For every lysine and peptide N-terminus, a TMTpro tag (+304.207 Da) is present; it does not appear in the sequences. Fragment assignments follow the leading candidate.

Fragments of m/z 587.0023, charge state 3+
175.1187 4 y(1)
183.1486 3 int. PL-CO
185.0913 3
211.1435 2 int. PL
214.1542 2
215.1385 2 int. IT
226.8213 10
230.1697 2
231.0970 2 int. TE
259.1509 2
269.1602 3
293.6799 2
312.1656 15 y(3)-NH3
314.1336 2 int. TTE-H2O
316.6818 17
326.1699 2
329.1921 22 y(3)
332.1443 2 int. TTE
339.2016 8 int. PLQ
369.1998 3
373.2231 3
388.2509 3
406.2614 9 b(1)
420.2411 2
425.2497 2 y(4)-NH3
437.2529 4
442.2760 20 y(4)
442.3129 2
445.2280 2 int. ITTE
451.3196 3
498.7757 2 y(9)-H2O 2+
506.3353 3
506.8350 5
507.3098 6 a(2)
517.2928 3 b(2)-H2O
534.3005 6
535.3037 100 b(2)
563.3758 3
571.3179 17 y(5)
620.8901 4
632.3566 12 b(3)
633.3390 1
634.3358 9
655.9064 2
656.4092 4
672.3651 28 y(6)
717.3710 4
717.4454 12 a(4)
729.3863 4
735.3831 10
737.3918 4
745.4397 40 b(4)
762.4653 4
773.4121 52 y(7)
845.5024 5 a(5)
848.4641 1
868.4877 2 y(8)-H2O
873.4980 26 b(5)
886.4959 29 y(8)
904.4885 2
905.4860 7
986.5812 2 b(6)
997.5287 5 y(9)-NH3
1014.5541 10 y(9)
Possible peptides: {"TEPLQITTELPGR": "99%"}
Molecular formula: C71[13C]7H132N18[15N]2O25
Calculated monoisotopic mass: 1757.9848 Da
Mass error: +0.2 ppm
Explained intensity: 77%
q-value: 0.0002
Neutral mass: 1757.985 Da
Stretches of unproven order: P11-G12
Likely also present: DVDTLGMADIEKK (4+, m/z 587.59): y(1) 451.3196, b(3) 634.3358, b(4) 735.3831, b(5) 848.4641, b(6) 905.4860

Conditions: The proteins were cleaved with trypsin. The instrument used was Orbitrap Fusion Lumos.